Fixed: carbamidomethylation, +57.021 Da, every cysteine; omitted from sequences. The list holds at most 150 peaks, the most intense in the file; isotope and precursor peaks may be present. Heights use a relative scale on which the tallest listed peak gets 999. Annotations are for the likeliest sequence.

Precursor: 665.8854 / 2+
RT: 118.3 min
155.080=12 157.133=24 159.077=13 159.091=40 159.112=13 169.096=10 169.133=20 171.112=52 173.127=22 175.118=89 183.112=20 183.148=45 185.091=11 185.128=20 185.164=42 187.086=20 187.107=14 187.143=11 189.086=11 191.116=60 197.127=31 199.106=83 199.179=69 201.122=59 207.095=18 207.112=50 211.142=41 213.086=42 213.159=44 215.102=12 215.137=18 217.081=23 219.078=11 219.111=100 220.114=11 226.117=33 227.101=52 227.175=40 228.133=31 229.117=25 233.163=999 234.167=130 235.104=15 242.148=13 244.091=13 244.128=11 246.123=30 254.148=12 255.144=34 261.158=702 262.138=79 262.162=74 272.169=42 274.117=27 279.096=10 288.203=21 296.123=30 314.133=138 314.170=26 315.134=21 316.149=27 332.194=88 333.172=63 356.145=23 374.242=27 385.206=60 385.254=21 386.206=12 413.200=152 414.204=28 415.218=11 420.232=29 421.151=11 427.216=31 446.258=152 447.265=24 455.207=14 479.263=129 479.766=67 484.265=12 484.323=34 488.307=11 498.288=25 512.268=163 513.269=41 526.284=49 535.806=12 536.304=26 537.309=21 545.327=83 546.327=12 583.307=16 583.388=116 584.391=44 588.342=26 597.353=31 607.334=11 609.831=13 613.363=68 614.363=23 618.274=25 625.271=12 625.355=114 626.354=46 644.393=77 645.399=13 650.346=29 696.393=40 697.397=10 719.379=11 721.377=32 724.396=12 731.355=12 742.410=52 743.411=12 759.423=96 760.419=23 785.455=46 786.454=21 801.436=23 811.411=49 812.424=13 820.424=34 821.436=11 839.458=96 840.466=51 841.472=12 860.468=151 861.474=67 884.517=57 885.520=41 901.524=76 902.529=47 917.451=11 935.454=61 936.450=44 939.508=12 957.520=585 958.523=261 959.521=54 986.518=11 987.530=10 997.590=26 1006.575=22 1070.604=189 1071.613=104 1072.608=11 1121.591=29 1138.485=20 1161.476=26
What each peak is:
- internal LA-CO, 157.133
- internal PT-CO, 171.112
- internal LP-CO, 183.148
- internal LA, 185.128
- internal VL-CO, 185.164
- internal DV-CO, 187.107
- internal TD-CO, 189.086
- internal PT, 199.106
- internal IL-CO, 199.179
- internal LP, 211.142
- internal VL, 213.159
- internal DV, 215.102
- internal TD, 217.081
- internal IL, 227.175
- a2, 233.163
- a2 isotope, 234.167
- y2-H2O, 244.128
- b2, 261.158
- y2, 262.138
- b2 isotope, 262.162
- internal PTD-H2O, 296.123
- internal PTD, 314.133
- internal DVV, 314.170
- internal PTD isotope, 315.134
- y3-NH3, 316.149
- y3, 333.172
- b3, 374.242
- internal PTDV, 413.200
- internal PTDV isotope, 414.204
- internal TDVV, 415.218
- internal LPTD, 427.216
- y4, 446.258
- y4 isotope, 447.265
- y9^2, 479.263
- y9^2 isotope, 479.766
- internal PTDVV, 512.268
- internal PTDVV isotope, 513.269
- y10^2, 535.806
- y5, 545.327
- y5 isotope, 546.327
- internal PTDVVL, 625.355
- internal PTDVVL isotope, 626.354
- y6, 644.393
- y6 isotope, 645.399
- y7, 759.423
- y7 isotope, 760.419
- y8, 860.468
- y8 isotope, 861.474
- y9-H2O, 939.508
- y9, 957.520
- y9 isotope, 958.523
- y9 2nd isotope, 959.521
- y10, 1070.604
- y10 isotope, 1071.613
- y10 2nd isotope, 1072.608
Rank 1: FILPTDVVLADK
Estimated confidence: 99%
Lower-ranked matches: n/a
Mods: none; Chemical formula: C63H103N13O18; Calculated mass: 1329.7544 Da; Share of listed intensity explained: 66%; Backbone bonds with an ion: 9 of 11; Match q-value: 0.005; Observed mass: 1329.756 Da; Order not shown by the fragments: F1-I2, D11-K12

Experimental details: The protease used was trypsin. For these measurements the instrument was Q Exactive.